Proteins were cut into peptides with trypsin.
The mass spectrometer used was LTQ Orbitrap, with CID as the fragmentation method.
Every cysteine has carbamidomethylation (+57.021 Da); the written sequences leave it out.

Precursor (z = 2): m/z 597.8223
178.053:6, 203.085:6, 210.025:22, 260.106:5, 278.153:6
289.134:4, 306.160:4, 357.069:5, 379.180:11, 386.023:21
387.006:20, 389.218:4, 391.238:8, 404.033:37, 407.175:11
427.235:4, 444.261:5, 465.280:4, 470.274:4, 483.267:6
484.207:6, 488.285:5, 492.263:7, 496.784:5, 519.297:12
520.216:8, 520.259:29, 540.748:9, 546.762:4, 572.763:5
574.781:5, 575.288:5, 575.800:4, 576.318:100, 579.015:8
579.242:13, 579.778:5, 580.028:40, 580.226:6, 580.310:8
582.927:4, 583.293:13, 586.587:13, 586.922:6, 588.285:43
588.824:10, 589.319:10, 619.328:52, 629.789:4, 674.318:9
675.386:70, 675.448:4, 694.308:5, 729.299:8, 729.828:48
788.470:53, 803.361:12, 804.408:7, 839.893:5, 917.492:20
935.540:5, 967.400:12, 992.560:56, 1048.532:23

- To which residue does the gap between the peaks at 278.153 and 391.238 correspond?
  The spacing of 113.085 matches leucine or isoleucine (L/I), whose residue mass is 113.084.

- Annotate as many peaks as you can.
  203.09 b2 | 260.11 b3 | 278.15 y2 | 379.18 a4 | 391.24 y3 | 407.18 b4 | 492.26 a5 | 496.78 y9(2+) | 519.30 y4 | 520.26 b5 | 576.32 y5 | 619.33 b6 | 675.39 y6 | 788.47 y7 | 804.41 b8 | 917.49 b9 | 935.54 y8 | 992.56 y9 | 1048.53 b10

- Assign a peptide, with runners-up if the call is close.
    AMGFLVGQIMK, 0.99